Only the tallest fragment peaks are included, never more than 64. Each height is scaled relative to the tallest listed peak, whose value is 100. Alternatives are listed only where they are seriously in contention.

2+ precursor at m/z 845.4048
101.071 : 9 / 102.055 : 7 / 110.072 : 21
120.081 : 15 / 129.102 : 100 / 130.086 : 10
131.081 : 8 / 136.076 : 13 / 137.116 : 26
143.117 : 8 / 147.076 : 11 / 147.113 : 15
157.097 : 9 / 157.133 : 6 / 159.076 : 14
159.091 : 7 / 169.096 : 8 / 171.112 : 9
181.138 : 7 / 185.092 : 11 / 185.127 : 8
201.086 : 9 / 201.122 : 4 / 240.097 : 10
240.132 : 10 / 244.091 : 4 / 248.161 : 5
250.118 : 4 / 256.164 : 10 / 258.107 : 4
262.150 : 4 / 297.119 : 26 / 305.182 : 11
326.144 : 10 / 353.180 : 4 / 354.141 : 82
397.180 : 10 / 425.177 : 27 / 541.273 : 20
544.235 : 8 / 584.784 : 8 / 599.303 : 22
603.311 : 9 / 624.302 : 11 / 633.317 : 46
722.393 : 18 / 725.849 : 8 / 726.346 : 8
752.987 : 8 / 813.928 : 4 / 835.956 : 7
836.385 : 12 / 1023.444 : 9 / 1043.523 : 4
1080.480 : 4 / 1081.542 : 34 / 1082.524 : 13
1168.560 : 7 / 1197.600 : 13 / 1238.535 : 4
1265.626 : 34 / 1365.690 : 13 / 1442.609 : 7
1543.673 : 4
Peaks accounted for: 101.071 -> Imm-Q | 120.081 -> Imm-F | 129.102 -> y1-H2O | 130.086 -> y1-NH3 | 131.081 -> int(GT-CO) | 147.113 -> y1 | 157.097 -> int(PS-CO) | 159.076 -> int(GT) | 169.096 -> int(AP) | 185.092 -> int(PS) | 240.097 -> b2 | 248.161 -> y2 | 297.119 -> b3 | 305.182 -> y3 | 326.144 -> a4 | 353.180 -> int(APSP) | 354.141 -> b4 | 397.180 -> a5 | 425.177 -> b5 | 541.273 -> y9^2 | 544.235 -> int(PSPFD) | 584.784 -> y10^2 | 624.302 -> y11-H2O^2 | 633.317 -> y11^2 | 722.393 -> y6 | 725.849 -> y14^2 | 726.346 -> y14^2 isotope | 836.385 -> parent-H2O^2 | 1081.542 -> y9 | 1168.560 -> y10 | 1238.535 -> b12 | 1265.626 -> y11 | 1543.673 -> b15
Putative peptide: (-17.03)-QQGGAPSPFDRNFGTK, 0.99
Elemental formula: C74H108N22O24
Monoisotopic mass: 1688.7907 Da
Cleavages seen: 11 of 15
Taxon: Homo sapiens
Neutral mass: 1688.795 Da

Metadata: Taxonomy: Homo sapiens. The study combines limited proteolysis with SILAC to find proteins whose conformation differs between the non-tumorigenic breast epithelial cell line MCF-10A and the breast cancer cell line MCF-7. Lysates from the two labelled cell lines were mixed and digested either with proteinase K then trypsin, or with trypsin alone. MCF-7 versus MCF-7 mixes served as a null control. Recorded for this sample: material: cell lysate; method: SILAC, Q Exactive; silac pair: MCF-10A vs MCF-7. Peptides were fragmented with HCD.